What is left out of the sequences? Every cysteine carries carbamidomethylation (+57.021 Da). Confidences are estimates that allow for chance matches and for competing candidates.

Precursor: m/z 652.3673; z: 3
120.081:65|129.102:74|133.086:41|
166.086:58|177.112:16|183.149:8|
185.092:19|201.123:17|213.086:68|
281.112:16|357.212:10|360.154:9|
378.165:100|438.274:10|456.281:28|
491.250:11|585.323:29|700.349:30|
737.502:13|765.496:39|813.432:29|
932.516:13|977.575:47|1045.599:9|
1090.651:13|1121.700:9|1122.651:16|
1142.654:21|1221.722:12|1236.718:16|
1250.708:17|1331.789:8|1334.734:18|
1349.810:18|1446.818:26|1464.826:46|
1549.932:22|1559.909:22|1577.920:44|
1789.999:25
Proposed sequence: DLKVEDIPLARITLPDF (99%)
Theoretical neutral mass: 1954.0775 Da; Mass error: +1.3 ppm; Share of listed intensity explained: 68%; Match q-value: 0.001; Taxon: Homo sapiens; Residues whose order the peaks leave open: D1-K3, A10-R11, I12-T13
Ions assigned:
* 166.086 = y1
* 281.112 = y2
* 378.165 = y3
* 491.250 = y4
* 932.516 = y8
* 1045.599 = y9
* 1142.654 = y10
* 357.212 = b3
* 456.281 = b4
* 585.323 = b5
* 700.349 = b6
* 813.432 = b7
* 1250.708 = b11
* 1464.826 = b13
* 1577.920 = b14
* 1789.999 = b16
* 360.154 = y3-H2O
* 438.274 = b4-H2O
* 1446.818 = b13-H2O
* 1559.909 = b14-H2O
* 201.123 = a2
* 1549.932 = a14
* 185.092 = internal PD-CO
* 213.086 = internal PD
* 120.081 = immonium F

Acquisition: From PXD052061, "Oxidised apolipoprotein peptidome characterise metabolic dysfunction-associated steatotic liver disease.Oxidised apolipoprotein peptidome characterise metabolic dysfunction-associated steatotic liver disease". Organism(s): Homo sapiens. Sample details: material: serum. There was no protease digestion in this experiment. What were the spectra measured on? Q Exactive.